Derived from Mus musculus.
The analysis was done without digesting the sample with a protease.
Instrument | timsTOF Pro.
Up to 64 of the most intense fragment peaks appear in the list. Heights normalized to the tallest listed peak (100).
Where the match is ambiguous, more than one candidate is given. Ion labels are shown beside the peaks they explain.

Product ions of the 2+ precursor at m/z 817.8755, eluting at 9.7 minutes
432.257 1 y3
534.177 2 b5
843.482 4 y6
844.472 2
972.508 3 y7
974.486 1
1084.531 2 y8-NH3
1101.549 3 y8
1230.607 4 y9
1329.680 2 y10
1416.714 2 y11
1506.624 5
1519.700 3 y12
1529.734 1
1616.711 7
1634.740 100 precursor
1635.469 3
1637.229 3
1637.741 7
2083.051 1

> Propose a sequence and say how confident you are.
DCSVEEEPWKREK
Confidence: 0.99

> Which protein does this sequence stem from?
Excitatory amino acid transporter 2 (Slc1a2, P43006), residues 560 to 572.

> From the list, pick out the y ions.
y3, y6, y7, y8, y9, y10, y11 and y12.